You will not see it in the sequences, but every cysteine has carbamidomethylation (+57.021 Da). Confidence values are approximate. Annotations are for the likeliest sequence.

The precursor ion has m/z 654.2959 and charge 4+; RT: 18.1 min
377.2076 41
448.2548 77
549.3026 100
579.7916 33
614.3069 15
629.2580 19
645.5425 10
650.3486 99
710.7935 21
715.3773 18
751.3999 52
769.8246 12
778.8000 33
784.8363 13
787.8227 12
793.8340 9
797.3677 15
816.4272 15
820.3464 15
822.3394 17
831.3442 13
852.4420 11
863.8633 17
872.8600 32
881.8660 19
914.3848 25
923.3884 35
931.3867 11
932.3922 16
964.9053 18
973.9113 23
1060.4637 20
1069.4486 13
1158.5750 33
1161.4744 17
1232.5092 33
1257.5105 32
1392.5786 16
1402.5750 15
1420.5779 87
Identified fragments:
448.2548 y4
549.3026 y5
650.3486 y6
751.3999 y7
852.4420 y8
1257.5105 b11
629.2580 b11++
1420.5779 b12
710.7935 b12++
787.8227 b14++
831.3442 b15++
881.8660 b16++
932.3922 b17++
1402.5750 b12-H2O
822.3394 b15-H2O++
872.8600 b16-H2O++
923.3884 b17-H2O++
973.9113 b18-H2O++
1161.4744 b22-NH3++
1392.5786 a12
Leading candidate: GMATEEEDKEHYPGSTTTTTATTR (strong, 90%)
Precursor mass error: +1.7 ppm
Matched intensity: 64%
Precursor neutral mass: 2613.154 Da
Termini: one end was not made by the enzyme
Residues the ladder does not order: G1-H11, P13-G14, A21-R24

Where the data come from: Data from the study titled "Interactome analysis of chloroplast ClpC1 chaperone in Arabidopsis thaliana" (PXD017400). The sample derives from Arabidopsis thaliana. Strep-Tactin XT affinity purification, SDS-PAGE, 6 gel slices per lane, in-gel trypsin digestion, nanoLC C18 100 min gradient, Q Exactive data-dependent MS/MS. Enzyme used for proteolysis: trypsin. The mass spectrometer used for acquisition was Q Exactive.